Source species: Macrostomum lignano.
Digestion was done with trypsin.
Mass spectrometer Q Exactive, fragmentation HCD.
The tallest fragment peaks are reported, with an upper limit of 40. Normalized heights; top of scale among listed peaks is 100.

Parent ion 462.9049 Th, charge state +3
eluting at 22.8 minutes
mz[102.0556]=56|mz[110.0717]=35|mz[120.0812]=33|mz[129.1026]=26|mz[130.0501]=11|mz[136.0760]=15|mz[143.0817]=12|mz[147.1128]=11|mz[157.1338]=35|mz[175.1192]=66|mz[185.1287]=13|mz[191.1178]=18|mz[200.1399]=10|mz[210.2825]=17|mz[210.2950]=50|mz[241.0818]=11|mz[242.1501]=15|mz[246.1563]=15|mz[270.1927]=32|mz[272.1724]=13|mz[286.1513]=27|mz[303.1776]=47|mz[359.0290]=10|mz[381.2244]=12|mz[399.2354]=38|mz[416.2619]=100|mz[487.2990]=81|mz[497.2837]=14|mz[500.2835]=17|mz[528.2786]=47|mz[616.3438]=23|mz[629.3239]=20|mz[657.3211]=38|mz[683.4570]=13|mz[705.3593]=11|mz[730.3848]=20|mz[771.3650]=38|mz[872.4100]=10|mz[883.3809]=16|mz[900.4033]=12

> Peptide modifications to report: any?
No, none to report.

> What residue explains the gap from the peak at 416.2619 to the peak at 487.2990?
The gap comes to 71.0371. The residue that fits is alanine (A), residue mass 71.0371.

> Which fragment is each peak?
y3 416.2619
y4 487.2990
y1 175.1192
E immonium 102.0556
b4 528.2786
y2 303.1776
b6 771.3650
b3 399.2354
b5 657.3211
int AL-CO 157.1338
b2 270.1927
y2-NH3 286.1513
y5 616.3438
y6 730.3848
a5 629.3239
b3-H2O(2+) 191.1178
a4 500.2835
b7-NH3 883.3809
int LQ 242.1501
int AL 185.1287
b7 900.4033
b3-H2O 381.2244
a7 872.4100

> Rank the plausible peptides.
RLEEENEALQR
Conf.: 99%
Other candidates: -